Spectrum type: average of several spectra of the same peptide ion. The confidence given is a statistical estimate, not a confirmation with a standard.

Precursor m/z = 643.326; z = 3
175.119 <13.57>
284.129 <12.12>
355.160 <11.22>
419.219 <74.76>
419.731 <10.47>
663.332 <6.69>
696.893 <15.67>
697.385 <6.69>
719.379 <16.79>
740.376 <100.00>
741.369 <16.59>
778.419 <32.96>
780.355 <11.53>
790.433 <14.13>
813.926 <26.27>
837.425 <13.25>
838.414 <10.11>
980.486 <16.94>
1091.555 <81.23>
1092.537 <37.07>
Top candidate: [Acetyl]-ASTAYSRPSKPPGPAAGDR (0.90)
Formula: C82H130N26O28
Explained intensity: 74%
Peak labels: 175.119 (y(1)); 284.129 (b(3)-H2O); 355.160 (b(4)-H2O); 419.219 (y(9)^2); 663.332 (b(13)-NH3^2); 740.376 (y(8)); 741.369 (y(8) M+1); 778.419 (y(15)^2); 813.926 (y(16)^2); 837.425 (y(9)); 1091.555 (b(10))

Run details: Source organism: Zea mays. Tandem mass spectra were obtained by CID.